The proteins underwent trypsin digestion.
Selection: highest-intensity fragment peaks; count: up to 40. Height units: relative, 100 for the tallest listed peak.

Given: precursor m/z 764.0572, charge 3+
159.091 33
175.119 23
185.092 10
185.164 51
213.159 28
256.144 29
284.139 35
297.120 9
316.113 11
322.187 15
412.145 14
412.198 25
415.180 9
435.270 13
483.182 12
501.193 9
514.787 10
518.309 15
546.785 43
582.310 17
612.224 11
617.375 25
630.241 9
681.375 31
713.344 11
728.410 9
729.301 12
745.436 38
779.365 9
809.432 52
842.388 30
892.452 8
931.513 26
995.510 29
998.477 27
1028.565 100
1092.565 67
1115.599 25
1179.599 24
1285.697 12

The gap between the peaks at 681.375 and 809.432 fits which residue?
Peak-to-peak difference 128.057; matches glutamine (Q), residue mass 128.059.

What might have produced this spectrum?
IVEGQDAEVGLSPWQVM[+15.9949]LFR
P(correct): 0.99

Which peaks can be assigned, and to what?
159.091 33 immonium W
175.119 23 y1
185.092 10 int(SP)
185.164 51 a2
213.159 28 b2
256.144 29 int(PW-CO)
284.139 35 int(PW)
297.120 9 unknown
316.113 11 int(DAE)
322.187 15 y2
412.145 14 unknown
412.198 25 int(PWQ)
415.180 9 int(DAEV)
435.270 13 y3
483.182 12 unknown
501.193 9 unknown
514.787 10 y8-CH4SO^2+
518.309 15 y4-CH4SO
546.785 43 y8^2+
582.310 17 y4
612.224 11 unknown
617.375 25 y5-CH4SO
630.241 9 unknown
681.375 31 y5
713.344 11 b7
728.410 9 unknown
729.301 12 unknown
745.436 38 y6-CH4SO
779.365 9 unknown
809.432 52 y6
842.388 30 b8
892.452 8 unknown
931.513 26 y7-CH4SO
995.510 29 y7
998.477 27 b10
1028.565 100 y8-CH4SO
1092.565 67 y8
1115.599 25 y9-CH4SO
1179.599 24 y9
1285.697 12 y11-CH4SO